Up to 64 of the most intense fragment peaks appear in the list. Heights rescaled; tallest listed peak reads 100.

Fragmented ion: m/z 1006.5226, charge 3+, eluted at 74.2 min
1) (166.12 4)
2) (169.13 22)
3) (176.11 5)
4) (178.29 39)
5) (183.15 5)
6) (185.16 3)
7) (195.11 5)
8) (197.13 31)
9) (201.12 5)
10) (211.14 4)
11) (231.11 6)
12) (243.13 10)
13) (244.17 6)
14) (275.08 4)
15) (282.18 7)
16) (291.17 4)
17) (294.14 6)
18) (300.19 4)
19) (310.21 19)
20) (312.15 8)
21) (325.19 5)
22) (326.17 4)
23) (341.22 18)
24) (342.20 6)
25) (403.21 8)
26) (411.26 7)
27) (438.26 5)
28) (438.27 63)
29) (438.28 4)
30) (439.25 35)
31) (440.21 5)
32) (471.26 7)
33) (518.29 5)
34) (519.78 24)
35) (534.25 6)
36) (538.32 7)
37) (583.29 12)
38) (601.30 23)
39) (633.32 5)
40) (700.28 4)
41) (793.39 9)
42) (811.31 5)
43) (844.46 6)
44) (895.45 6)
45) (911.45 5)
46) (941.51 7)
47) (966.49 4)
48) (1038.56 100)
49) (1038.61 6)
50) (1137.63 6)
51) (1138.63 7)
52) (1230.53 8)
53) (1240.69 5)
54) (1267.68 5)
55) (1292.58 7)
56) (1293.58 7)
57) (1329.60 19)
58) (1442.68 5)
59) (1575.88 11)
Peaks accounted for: 244.17 (y2 +PK); 341.22 (y3 +P); 438.27 (y4 +P); 844.46 (y8); 941.51 (y9 +P); 471.26 (y9^2+); 1038.56 (y10 +P); 519.78 (y10^2+); 1137.63 (y11 +V); 1575.88 (y15); 201.12 (b2 +LS); 300.19 (b3 +V); 793.39 (b7); 1230.53 (b10 +YC(cam)N); 1329.60 (b11 +V); 1442.68 (b12 +I); 282.18 (b3-H2O); 169.13 (PV-CO internal); 183.15 (IP-CO internal); 195.11 (PP internal); 197.13 (PV internal); 211.14 (IP internal); 243.13 (LE internal); 275.08 (C(cam)N internal); 310.21 (VIP internal); 326.17 (EVP internal); 342.20 (VLE internal); 439.25 (PVLE internal); 538.32 (PVLEV internal); 601.30 (PPSAFT internal); 1138.63 (y11 13C)
Peptide matches: {"LSVMAQYYC(cam)NVIPVLEVPPSAFTPPPK": "almost certain"}
Mods: carbamidomethylation on C9
Calculated mass: 3016.5442 Da
Cleavages seen: 13 of 26
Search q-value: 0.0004

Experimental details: The sample comes from Escherichia coli. The protease used was trypsin. Instrument of acquisition: Orbitrap Fusion Lumos.